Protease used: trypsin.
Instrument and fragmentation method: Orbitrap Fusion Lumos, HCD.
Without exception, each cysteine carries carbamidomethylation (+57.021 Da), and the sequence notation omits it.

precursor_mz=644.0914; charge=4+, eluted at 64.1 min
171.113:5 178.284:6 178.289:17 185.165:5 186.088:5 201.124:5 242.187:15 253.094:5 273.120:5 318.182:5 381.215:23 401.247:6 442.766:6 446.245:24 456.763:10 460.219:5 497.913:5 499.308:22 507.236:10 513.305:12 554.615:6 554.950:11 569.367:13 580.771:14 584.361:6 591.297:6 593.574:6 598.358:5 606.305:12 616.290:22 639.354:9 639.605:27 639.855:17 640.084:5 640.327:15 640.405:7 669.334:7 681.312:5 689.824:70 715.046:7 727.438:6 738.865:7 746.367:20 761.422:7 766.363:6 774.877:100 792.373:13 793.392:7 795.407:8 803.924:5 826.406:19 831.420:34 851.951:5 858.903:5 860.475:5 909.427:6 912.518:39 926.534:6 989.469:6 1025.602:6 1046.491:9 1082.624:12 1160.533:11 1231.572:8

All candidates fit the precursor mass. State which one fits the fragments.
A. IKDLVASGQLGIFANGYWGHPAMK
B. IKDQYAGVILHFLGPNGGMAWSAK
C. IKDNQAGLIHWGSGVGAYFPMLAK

A, sequence IKDLVASGQLGIFANGYWGHPAMK. Matches (b and y ions) = 26 for A, 2 for B and 1 for C.

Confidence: firm
Annotated peaks:
int(VA) 171.113
int(GQ) 186.088
b2 242.187
int(SGQ) 273.120
int(GIF) 318.182
y4 446.245
b9 2+ 456.763
y12 3+ 460.219
y13 3+ 497.913
b10 2+ 513.305
y15 3+ 554.615
y15 3+ isotope 554.950
b5 569.367
y10 2+ 580.771
b12 2+ 598.358
y11 2+ 616.290
y6 640.327
b6 640.405
y12-NH3 2+ 681.312
y12 2+ 689.824
b7 727.438
y13 2+ 746.367
y14-NH3 2+ 766.363
y14 2+ 774.877
y7 826.406
y15 2+ 831.420
b9 912.518
y8 989.469
b10 1025.602
y9 1046.491
b11 1082.624
y10 1160.533
y11 1231.572